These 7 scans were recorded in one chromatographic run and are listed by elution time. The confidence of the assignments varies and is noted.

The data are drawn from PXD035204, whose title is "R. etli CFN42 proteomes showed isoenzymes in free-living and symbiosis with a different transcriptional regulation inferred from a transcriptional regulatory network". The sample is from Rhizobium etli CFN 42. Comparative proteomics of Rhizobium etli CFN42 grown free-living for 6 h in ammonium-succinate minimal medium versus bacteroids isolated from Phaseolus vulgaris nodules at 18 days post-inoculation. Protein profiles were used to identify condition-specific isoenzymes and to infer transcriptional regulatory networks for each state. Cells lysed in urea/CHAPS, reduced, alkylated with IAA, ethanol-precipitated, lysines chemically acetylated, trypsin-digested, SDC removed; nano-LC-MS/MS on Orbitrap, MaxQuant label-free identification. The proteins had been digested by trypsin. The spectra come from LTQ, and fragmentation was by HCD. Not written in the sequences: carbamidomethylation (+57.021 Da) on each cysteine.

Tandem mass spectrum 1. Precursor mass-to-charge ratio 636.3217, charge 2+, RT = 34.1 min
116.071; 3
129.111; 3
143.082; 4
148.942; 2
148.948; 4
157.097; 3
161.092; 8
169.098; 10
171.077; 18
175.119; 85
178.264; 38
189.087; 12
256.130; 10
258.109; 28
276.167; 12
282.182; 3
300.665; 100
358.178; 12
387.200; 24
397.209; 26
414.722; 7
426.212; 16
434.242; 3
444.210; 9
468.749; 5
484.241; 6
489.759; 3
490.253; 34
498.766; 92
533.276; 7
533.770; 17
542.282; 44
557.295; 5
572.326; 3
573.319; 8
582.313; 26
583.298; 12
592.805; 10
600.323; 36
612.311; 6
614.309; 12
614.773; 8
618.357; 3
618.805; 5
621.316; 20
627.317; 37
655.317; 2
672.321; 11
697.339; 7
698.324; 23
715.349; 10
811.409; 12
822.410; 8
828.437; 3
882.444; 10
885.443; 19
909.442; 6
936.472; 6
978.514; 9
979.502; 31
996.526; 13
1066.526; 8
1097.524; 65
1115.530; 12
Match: STSPAIDGRPDR [confident]
Intensity explained: 74%
Peak labels: a2 = 161.092, int(PA) = 169.098, b2-18 = 171.077, y1 = 175.119, b2 = 189.087, int(SPA) = 256.130, b3-18 = 258.109, int(PAI) = 282.182, y6^2 = 358.178, y3 = 387.200, int(PAID) = 397.209, y7^2 = 414.722, int(DGRP) = 426.212, b5 = 444.210, y9-18^2 = 489.759, y9-17^2 = 490.253, y9^2 = 498.766, y10-18^2 = 533.276, y10-17^2 = 533.770, y10^2 = 542.282, b6 = 557.295, y5-18 = 582.313, y5-17 = 583.298, y11^2 = 592.805, y5 = 600.323, precursor-18^2 = 627.317, b7 = 672.321, y6-18 = 697.339, y6-17 = 698.324, y6 = 715.349, y7-17 = 811.409, y7 = 828.437, y8-17 = 882.444, b9 = 885.443, y9-18 = 978.514, y9-17 = 979.502, y9 = 996.526, y10-17 = 1066.526, b11 = 1097.524

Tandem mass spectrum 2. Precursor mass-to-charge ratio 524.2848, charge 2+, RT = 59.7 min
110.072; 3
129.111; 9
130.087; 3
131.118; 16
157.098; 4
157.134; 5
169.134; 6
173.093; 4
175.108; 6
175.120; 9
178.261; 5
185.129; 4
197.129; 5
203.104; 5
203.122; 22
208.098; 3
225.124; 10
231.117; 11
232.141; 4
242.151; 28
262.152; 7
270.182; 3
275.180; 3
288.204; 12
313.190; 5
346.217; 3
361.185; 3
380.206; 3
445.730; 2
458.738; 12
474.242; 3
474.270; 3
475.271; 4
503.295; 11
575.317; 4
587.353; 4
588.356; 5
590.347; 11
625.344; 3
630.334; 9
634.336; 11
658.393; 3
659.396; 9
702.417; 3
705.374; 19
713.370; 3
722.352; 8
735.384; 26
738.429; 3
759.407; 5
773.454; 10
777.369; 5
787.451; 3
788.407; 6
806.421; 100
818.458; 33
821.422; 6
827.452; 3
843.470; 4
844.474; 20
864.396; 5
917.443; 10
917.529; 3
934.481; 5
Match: LQATMSQIR [confident]
Intensity explained: 42%
Peak labels: int(AT) = 173.093, y1 = 175.120, b2-17 = 225.124, b2 = 242.151, y2 = 288.204, b3 = 313.190, y8-18^2 = 458.738, y4 = 503.295, y5 = 634.336, y6 = 735.384, y7-18 = 788.407, y7 = 806.421, y8 = 934.481

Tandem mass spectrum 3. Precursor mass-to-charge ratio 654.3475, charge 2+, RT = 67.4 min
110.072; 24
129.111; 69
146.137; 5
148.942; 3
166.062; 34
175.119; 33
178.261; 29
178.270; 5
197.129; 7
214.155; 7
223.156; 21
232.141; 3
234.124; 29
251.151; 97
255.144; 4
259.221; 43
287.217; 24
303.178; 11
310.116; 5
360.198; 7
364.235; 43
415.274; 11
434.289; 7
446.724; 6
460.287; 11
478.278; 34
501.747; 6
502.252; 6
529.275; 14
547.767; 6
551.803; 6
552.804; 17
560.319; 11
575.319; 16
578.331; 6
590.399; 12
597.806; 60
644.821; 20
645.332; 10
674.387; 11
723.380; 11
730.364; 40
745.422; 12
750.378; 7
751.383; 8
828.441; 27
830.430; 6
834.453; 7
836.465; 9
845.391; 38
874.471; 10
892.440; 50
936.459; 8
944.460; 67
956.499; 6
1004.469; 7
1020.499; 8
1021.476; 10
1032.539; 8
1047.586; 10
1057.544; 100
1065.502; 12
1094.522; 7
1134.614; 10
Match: IHLVDHDGFVR [confident]
Intensity explained: 48%
Peak labels: immonium H = 110.072, y1 = 175.119, a2 = 223.156, b2 = 251.151, int(HDG) = 310.116, b3 = 364.235, y4 = 478.278, y9^2 = 529.275, b5-18 = 560.319, b5 = 578.331, y10^2 = 597.806, y6 = 730.364, y7 = 845.391, y8 = 944.460, y9 = 1057.544

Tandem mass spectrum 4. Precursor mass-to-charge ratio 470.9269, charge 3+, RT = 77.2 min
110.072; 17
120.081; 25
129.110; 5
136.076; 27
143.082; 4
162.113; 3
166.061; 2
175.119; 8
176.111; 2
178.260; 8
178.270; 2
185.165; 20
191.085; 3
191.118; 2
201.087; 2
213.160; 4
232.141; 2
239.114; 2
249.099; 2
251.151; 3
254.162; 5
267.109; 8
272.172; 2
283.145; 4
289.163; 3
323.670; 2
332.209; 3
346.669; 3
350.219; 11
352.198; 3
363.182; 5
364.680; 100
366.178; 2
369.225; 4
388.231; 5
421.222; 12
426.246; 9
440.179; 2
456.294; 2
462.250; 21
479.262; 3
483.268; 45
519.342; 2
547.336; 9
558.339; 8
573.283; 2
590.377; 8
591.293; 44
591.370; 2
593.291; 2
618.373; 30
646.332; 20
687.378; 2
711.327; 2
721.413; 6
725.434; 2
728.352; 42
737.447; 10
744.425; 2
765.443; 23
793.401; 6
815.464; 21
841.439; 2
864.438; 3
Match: RPPPVAFYGGPPR [confident]
Intensity explained: 38%
Peak labels: immonium F = 120.081, immonium Y = 136.076, y1 = 175.119, b3^2 = 176.111, b2 = 254.162, y2 = 272.172, y6^2 = 323.670, y3-17 = 352.198, y3 = 369.225, y4 = 426.246, y5 = 483.268, a5 = 519.342, b5 = 547.336, a6 = 590.377, b6 = 618.373, y6 = 646.332, a7 = 737.447, b7 = 765.443, y7 = 793.401, y8 = 864.438

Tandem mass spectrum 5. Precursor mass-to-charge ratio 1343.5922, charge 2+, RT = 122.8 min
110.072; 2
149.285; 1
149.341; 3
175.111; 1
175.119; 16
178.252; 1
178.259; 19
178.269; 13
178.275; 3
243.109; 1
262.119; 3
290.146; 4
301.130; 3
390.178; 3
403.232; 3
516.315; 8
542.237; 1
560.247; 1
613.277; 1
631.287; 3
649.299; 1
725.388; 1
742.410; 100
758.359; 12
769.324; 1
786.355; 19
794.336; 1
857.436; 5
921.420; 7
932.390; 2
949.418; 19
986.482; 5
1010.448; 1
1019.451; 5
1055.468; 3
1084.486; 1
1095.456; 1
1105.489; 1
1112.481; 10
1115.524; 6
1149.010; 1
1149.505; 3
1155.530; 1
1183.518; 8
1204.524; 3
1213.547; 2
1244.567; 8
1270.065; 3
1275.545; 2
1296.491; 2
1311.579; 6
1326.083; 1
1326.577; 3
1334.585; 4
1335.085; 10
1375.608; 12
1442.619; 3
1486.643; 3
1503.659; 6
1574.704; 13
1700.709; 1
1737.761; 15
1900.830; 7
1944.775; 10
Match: FNQSTAHYYAQMEEEDPELLDR [confident]
Intensity explained: 86%
Peak labels: immonium H = 110.072, y1 = 175.119, int(NQ) = 243.109, b2 = 262.119, y2 = 290.146, int(HY) = 301.130, b3 = 390.178, y3 = 403.232, y4 = 516.315, b5-18 = 560.247, b6-18 = 631.287, b6 = 649.299, y6-17 = 725.388, y6 = 742.410, a7 = 758.359, b7-17 = 769.324, b7 = 786.355, y7 = 857.436, a8 = 921.420, b8-17 = 932.390, b8 = 949.418, y8 = 986.482, y16-18^2 = 1010.448, y16^2 = 1019.451, a9 = 1084.486, b9-17 = 1095.456, y18^2 = 1105.489, b9 = 1112.481, y9 = 1115.524, y19^2 = 1149.010, y19^2 iso1 = 1149.505, a10 = 1155.530, b10 = 1183.518, y20-17^2 = 1204.524, y10 = 1244.567, y21^2 = 1270.065, b11 = 1311.579, precursor-18^2 = 1334.585, precursor-17^2 = 1335.085, y11 = 1375.608, b12 = 1442.619, y12-17 = 1486.643, y12 = 1503.659, y13 = 1574.704, b14 = 1700.709, y14 = 1737.761, y15 = 1900.830, b16 = 1944.775

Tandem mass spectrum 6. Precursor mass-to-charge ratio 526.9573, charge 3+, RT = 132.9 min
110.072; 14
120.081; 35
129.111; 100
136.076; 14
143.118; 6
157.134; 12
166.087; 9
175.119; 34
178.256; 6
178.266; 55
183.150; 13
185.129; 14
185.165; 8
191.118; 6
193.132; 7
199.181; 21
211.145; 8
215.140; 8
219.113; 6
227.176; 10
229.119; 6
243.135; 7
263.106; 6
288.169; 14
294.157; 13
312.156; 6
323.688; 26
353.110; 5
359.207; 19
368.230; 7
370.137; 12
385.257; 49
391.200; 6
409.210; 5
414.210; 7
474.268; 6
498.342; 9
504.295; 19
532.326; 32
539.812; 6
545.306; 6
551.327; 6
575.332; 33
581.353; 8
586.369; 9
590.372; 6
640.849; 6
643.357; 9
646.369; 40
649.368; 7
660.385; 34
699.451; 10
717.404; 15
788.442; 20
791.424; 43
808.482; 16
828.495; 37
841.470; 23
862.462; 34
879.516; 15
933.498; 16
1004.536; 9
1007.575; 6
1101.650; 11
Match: HGVPLAAAAMQFPLR [confident]
Intensity explained: 53%
Peak labels: immonium H = 110.072, immonium F = 120.081, int(LA-28) = 157.134, y1 = 175.119, int(PL-28) = 183.150, int(LA) = 185.129, y3^2 = 193.132, int(PL) = 211.145, b6^2 = 288.169, b3 = 294.157, b7^2 = 323.688, b8^2 = 359.207, y3-17 = 368.230, y3 = 385.257, b5 = 504.295, y4 = 532.326, b6 = 575.332, y12^2 = 643.357, b7 = 646.369, y5 = 660.385, b8 = 717.404, b9 = 788.442, y6 = 791.424, y7 = 862.462, y8 = 933.498, y9 = 1004.536

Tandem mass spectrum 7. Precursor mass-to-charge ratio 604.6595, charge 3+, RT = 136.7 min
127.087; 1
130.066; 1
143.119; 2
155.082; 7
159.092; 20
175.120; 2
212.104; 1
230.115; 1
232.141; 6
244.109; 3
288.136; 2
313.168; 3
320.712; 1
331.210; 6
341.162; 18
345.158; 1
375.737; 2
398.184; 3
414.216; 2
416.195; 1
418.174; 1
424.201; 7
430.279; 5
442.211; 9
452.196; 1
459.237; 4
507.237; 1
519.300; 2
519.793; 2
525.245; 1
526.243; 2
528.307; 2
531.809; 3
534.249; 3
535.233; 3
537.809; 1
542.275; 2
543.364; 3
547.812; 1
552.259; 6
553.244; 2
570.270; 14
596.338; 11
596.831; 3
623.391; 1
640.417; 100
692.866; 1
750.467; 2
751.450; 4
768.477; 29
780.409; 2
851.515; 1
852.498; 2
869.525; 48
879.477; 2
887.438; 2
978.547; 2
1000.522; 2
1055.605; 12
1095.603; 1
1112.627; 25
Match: GLSGLGDLVLTATSHQSR [possible]
Peak labels: a2 = 143.119, y1 = 175.120, y13^2 = 692.866, y8 = 887.438, y9 = 1000.522